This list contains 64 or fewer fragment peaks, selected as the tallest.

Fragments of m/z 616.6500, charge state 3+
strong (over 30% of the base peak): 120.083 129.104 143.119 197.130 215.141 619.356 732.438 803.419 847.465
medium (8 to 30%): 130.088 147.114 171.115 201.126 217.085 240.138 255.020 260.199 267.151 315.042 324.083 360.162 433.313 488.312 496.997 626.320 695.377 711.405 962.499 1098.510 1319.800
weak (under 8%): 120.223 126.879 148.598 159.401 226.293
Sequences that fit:
* ELSEKGIEDDLMDLIK | fairly high, 90%
Modified residues: none | Molecular formula: C79H134N18O30S | Calculated mass: 1846.9234 Da | Precursor mass error: +2.6 ppm | Bond coverage: 9 of 15 | Stretches of unproven order: E1-L2, S3-E4, K5-E8, D13-L14
Peaks accounted for: 129.104: y1-H2O+, 130.088: y1-NH3+, 143.119: internal GI-CO, 147.114: y1+, 171.115: internal GI, 201.126: internal LS, 215.141: a2+, 217.085: internal SE, 260.199: y2+, 360.162: internal DLM, 488.312: y4+, 619.356: y5+, 626.320: b6-H2O+, 695.377: y12++, 732.438: y6+, 803.419: y14++, 847.465: y7+, 962.499: y8+, 1098.510: b10-H2O+

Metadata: Organism: Homo sapiens. Peptides were fragmented with HCD.